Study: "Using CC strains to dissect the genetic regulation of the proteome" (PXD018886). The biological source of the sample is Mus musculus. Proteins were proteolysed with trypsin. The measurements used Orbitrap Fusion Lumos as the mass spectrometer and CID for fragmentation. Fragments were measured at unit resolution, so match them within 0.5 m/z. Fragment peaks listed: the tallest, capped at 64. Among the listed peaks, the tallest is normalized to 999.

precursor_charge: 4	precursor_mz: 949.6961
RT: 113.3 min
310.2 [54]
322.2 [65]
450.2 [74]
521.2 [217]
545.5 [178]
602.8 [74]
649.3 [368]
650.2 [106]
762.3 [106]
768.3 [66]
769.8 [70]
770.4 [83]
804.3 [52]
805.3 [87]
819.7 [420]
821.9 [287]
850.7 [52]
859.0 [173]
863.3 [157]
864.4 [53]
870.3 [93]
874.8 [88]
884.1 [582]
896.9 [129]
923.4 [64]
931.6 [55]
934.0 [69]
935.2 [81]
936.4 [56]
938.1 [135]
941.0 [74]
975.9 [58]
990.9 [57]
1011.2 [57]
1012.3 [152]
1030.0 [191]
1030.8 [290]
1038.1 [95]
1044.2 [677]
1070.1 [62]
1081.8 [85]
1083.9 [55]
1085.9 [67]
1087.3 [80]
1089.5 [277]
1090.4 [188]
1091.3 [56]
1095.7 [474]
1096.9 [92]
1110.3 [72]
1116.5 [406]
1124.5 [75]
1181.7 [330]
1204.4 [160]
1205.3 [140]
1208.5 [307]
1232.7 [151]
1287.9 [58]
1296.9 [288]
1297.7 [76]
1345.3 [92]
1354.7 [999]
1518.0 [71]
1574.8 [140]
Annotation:
m/z 322.2: y2
m/z 450.2: y3
m/z 521.2: y4
m/z 545.5: y9^2+
m/z 602.8: y10^2+
m/z 649.3: y5
m/z 650.2: y5 iso1
m/z 762.3: y6
m/z 770.4: b11^2+
m/z 819.7: b12^2+
m/z 863.3: y7
m/z 864.4: y7 iso1
m/z 884.1: b13^2+
m/z 1030.0: b15^2+
m/z 1089.5: y9
m/z 1090.4: y9 iso1
m/z 1095.7: b16^2+
m/z 1181.7: b18^2+
m/z 1204.4: y10
m/z 1205.3: y10 iso1
m/z 1296.9: b20^2+
m/z 1354.7: y23^2+
Plausible peptides:
1. (+229.16)-MMLPPEC(+57.02)SHLLVEEYMGDTEDPETLQAQFR (0.99)
Modifications: a TMT 6/10/11-plex tag on the N-terminus and carbamidomethylation on C7
Chemical formula: C161[13C]4H256N39[15N]O54S4
Error: +1.3 ppm
Matched intensity: 52%
Bonds covered: 15 of 29
From protein: Pyrethroid hydrolase Ces2a (Ces2a, Q8QZR3)
Residues: 378-407
Protein's organism: Mus musculus
Neutral mass: 3794.755 Da